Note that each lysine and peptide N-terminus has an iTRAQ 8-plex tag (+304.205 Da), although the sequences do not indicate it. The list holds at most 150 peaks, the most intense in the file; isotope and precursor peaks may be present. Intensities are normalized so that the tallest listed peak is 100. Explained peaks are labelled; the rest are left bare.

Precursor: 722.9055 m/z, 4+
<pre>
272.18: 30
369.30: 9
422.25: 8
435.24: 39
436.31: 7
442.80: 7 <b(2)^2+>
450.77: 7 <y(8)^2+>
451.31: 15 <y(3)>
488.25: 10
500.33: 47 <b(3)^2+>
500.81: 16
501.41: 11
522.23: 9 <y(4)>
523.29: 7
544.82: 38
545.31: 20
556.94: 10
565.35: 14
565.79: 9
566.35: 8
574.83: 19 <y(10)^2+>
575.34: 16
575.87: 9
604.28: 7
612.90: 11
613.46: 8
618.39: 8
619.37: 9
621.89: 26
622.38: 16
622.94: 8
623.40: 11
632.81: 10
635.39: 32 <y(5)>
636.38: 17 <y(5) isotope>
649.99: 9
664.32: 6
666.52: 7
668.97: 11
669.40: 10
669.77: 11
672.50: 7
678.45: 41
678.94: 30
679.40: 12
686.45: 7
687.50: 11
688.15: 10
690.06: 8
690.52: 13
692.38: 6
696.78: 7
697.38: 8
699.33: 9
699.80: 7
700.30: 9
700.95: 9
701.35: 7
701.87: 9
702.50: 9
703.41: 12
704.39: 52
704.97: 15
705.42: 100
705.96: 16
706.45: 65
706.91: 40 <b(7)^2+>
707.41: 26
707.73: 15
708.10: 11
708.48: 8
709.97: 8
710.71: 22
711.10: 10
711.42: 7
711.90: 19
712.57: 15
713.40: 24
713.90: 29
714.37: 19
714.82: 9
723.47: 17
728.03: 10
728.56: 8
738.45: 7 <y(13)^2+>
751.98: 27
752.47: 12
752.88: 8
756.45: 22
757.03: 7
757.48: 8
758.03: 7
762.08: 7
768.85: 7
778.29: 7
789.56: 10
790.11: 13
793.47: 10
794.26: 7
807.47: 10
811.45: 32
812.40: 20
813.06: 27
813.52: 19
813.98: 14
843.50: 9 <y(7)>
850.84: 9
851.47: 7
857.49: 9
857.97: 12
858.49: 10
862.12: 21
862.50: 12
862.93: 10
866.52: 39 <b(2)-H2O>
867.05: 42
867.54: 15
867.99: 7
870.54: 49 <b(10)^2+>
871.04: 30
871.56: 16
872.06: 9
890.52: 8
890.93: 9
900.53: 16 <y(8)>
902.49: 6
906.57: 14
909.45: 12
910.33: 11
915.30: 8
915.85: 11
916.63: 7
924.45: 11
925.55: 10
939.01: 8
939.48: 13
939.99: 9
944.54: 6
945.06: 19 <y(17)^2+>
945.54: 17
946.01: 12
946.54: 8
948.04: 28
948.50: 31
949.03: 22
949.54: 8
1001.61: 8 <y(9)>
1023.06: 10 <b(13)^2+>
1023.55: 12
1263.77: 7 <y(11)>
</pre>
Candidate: KFDLGQDVIDFTGHALALYR picked at isotope +1
Match probability: 90%
Could also be: none found
Calculated monoisotopic mass: 2886.5853 Da; Explained intensity: 16%; Backbone bonds with an ion: 11 of 19; Neutral mass: 2887.593 Da (M+1 peak); Order taken from the database: K1-F2, L4-D7, V8-I9, H14-A15, L18-R20

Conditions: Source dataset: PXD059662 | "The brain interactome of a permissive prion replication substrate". The analysed material came from Mus musculus. Experimental condition: material: brain; treatment: in vivo formaldehyde crosslinking (transcardiac perfusion); extract: anti-PrP immunoprecipitation eluate (HuM-D18 Fab), tryptic peptides. Digestion protease: trypsin. Which instrument and fragmentation? Orbitrap Fusion and CID. Low-resolution MS/MS; allow 0.5 m/z on fragment masses.